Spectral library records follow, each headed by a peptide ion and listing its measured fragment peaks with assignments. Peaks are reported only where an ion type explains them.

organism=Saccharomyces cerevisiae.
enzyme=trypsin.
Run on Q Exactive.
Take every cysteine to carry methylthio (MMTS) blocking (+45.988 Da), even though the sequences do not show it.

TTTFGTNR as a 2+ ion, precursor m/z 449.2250
(74.061, 78) = a1; (120.081, 25) = immonium F
(175.106, 67) = a2; (175.121, 45) = y1
(185.092, 57) = b2-H2O; (203.102, 37) = b2
(286.140, 19) = b3-H2O; (447.230, 100) = y4
(594.297, 92) = y5; (695.347, 100) = y6
Assignment confidence: near certain, 99%

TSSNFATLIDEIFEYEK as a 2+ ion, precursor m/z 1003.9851
(189.087, 27) = b2; (276.154, 32) = y2
(439.217, 100) = y3; (537.228, 21) = b5
(568.255, 29) = y4; (715.328, 81) = y5
(1072.491, 86) = y8; (1185.566, 84) = y9
(1298.660, 36) = y10; (1399.700, 93) = y11
(1470.727, 69) = y12; (1617.798, 26) = y13
Assignment confidence: near certain, 99%

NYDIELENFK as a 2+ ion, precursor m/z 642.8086
(120.081, 18) = immonium F; (129.102, 16) = y1-H2O
(136.075, 72) = immonium Y; (147.112, 13) = y1
(243.133, 10) = internal IE; (250.118, 100) = a2
(261.086, 18) = b2-NH3; (278.113, 32) = b2
(294.180, 11) = y2; (358.161, 10) = internal DIE
(376.113, 4) = b3-NH3; (391.200, 4) = y3-NH3
(393.140, 22) = b3; (408.223, 20) = y3
(537.265, 13) = y4; (650.349, 21) = y5
(779.392, 27) = y6; (892.477, 27) = y7
(1007.502, 48) = y8
Assignment confidence: near certain, 99%

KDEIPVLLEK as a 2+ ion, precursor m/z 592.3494
(84.045, 11) = immonium E-H2O; (84.081, 100) = immonium K-NH3
(86.097, 58) = immonium L/I; (129.102, 77) = y1-H2O
(130.086, 15) = y1-NH3; (147.112, 19) = y1
(244.128, 16) = b2; (258.144, 15) = y2-H2O
(276.154, 13) = y2; (310.211, 28) = internal IPV
(356.144, 11) = b3-NH3; (389.238, 11) = y3
(423.296, 13) = internal IPVL; (502.323, 10) = y4
(552.335, 11) = internal PVLLE; (682.373, 15) = b6
(698.442, 68) = y6; (795.459, 17) = b7
(811.528, 11) = y7; (940.561, 11) = y8
(1055.596, 21) = y9
Assignment confidence: near certain, 99%